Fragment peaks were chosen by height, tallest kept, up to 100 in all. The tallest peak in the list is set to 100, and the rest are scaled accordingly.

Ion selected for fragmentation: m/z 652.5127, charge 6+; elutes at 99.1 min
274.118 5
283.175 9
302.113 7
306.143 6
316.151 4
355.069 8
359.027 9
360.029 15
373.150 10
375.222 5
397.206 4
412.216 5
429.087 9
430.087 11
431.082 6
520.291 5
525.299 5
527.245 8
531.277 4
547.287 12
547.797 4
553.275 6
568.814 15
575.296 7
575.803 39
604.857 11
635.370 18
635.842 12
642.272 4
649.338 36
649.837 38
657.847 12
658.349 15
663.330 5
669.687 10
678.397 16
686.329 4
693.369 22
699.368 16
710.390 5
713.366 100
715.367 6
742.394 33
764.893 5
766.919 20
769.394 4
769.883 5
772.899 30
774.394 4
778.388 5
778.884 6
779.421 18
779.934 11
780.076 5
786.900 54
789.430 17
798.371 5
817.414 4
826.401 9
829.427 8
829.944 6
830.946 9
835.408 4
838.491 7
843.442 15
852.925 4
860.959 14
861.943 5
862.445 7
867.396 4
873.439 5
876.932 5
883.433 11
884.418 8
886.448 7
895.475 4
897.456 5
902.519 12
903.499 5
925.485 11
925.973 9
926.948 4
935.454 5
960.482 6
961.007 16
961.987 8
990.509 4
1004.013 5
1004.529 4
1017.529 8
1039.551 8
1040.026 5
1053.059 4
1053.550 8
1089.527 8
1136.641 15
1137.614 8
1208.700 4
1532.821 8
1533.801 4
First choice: RYDREFLLGFQFIFASMQKPEGLPHITDVVLDK, strong
Formula: C182H277N45O49S | Monoisotopic mass: 3909.0288 Da | Bond coverage: 15 of 32 | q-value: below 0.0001 | Protein: Eukaryotic translation initiation factor 4 gamma 1 (Eif4g1, Q6NZJ6) | Species: Mus musculus | Residues the ladder does not order: R1-F6, S16-K19, P20-L23, T27-V30, L31-K33
Fragment ions:
  306.143 FAS internal
  316.151 TDV internal
  375.222 y3
  397.206 PEGL internal
  412.216 KPEG internal
  520.291 y9^2
  547.287 b8^2
  568.814 y10^2
  575.803 b9^2
  649.338 b10^2
  649.837 b10^2 isotope
  669.687 y18^3
  693.369 y19^3
  713.366 b11^2
  742.394 y20^3
  766.919 y14^2
  778.388 b12-17^2
  778.884 b12-17^2 isotope
  780.076 y21^3
  786.900 b12^2
  789.430 y7
  843.442 b13^2
  867.396 b6
  902.519 y8
  925.485 b23^3
  1004.013 y18^2
  1039.551 y19^2
  1136.641 y10
  1532.821 y14

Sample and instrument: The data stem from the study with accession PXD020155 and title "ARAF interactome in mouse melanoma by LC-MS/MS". The specimen is from Mus musculus. The sample: strain: NRAS-mutated mouse melanoma cells; material: cultured melanoma cells; medium: HAM F-12 with 10% fetal bovine serum; extract: anti-ARAF immunoprecipitation, on-bead tryptic digest. Proteins were digested with trypsin. The spectra come from Q Exactive HF-X, and fragmentation was by HCD.